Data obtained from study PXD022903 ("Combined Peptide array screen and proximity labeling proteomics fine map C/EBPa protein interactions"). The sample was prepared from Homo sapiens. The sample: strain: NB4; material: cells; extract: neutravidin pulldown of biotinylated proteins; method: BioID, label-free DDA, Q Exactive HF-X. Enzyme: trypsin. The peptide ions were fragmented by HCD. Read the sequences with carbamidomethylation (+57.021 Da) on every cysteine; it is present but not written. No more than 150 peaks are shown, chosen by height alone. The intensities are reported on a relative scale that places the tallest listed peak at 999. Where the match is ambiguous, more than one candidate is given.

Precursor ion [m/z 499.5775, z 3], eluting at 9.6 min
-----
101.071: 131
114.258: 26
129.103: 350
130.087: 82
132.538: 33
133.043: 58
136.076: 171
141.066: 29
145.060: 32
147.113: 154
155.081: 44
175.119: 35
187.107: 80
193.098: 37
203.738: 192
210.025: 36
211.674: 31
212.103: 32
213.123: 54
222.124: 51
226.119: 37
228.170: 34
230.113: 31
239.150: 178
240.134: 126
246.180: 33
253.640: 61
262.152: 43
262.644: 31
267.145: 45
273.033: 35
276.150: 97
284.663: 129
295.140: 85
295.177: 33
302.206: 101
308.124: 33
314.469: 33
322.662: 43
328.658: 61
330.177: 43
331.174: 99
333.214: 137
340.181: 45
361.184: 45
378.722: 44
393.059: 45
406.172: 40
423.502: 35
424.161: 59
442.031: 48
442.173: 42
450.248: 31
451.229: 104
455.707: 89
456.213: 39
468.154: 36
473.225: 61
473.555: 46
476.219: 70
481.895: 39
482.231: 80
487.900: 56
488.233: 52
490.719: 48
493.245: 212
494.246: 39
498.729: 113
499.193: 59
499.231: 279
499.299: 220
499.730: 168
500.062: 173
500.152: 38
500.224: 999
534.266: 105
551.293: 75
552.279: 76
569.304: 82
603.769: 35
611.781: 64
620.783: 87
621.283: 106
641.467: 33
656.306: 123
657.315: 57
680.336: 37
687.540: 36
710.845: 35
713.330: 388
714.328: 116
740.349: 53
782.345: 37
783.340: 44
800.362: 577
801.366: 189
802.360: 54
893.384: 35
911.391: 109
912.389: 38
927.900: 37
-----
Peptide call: QKPGGTQSGYCSVK
Reliability: 99%
PTMs: only the fixed ones; Precursor mass error: +1.2 ppm; Intensity explained: 51%; Bond coverage: 9 of 13; Protein match: Transcriptional-regulating factor 1 (TRERF1, Q96PN7); Position in protein: 1055-1068; Protein's organism: Homo sapiens; Observed mass: 1495.711 Da; Order not fixed by the main ion series: Q1-K2, P3-T6
Peak labels: y_1 = 147.113 | y_2 = 246.180 | y_3 = 333.214 | y_4 = 493.245 | y_5 = 656.306 | y_5^2 = 328.658 | y_6 = 713.330 | y_7 = 800.362 | y_12^2 = 620.783 | b_6 = 569.304 | y_1-H2O = 129.103 | y_1-NH3 = 130.087 | y_2-H2O = 228.170 | y_4-NH3 = 476.219 | y_7-H2O = 782.345 | y_7-NH3 = 783.340 | y_8-NH3 = 911.391 | y_8-H2O^2 = 455.707 | y_12-H2O^2 = 611.781 | b_2-H2O = 239.150 | b_2-NH3 = 240.134 | b_5-H2O = 450.248 | b_5-NH3 = 451.229 | b_5-NH3^2 = 226.119 | b_6-H2O = 551.293 | b_6-NH3 = 552.279 | b_6-H2O^2 = 276.150 | b_7-NH3 = 680.336 | b_7-H2O^2 = 340.181 | a_1 = 101.071 | int SG = 145.060 | int PG = 155.081 | int SV = 187.107 | int PGG = 212.103 | int TQ = 230.113 | int SGY = 308.124 | int SGYC = 468.154 | immonium C(cam) = 133.043 | immonium Y = 136.076 | y_8-H2O^2 13C = 456.213 | y_4 13C = 494.246 | y_12^2 13C = 621.283 | y_5 13C = 657.315 | y_6 13C = 714.328 | y_7 13C = 801.366 | y_8-NH3 13C = 912.389